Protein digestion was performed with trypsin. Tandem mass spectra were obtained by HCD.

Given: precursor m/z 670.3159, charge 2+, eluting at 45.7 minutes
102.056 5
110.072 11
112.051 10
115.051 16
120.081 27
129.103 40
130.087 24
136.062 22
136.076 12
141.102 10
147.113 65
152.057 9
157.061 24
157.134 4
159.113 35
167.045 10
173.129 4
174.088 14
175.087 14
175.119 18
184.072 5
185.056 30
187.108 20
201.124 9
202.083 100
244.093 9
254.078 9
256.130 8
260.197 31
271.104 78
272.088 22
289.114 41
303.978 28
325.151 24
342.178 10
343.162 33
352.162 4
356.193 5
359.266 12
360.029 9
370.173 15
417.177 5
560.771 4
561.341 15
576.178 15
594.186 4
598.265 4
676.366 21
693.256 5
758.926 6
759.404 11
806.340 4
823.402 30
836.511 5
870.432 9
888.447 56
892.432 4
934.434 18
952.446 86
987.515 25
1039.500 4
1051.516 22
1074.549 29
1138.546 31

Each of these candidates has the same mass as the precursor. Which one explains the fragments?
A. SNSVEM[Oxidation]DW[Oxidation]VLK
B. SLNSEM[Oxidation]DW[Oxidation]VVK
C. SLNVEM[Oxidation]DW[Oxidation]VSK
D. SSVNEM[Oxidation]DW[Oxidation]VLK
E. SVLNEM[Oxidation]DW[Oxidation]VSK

Choice A, SNSVEM[Oxidation]DW[Oxidation]VLK.

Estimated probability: 90%
Assigned peaks: 102.056: immonium E, 129.103: y1-H2O, 130.087: y1-NH3, 147.113: y1, 159.113: internal SV-CO, 174.088: a2, 184.072: b2-H2O, 185.056: b2-NH3, 187.108: internal SV, 202.083: b2, 260.197: y2, 271.104: b3-H2O, 272.088: b3-NH3, 289.114: b3, 359.266: y3, 370.173: b4-H2O, 417.177: internal DW[Oxidation]V, 560.771: y9-H2O++, 561.341: y4, 594.186: internal EM[Oxidation]DW[Oxidation], 676.366: y5, 759.404: y6-CH4SO, 823.402: y6, 888.447: y7-CH4SO, 934.434: y7-H2O, 952.446: y7, 987.515: y8-CH4SO, 1051.516: y8, 1074.549: y9-CH4SO, 1138.546: y9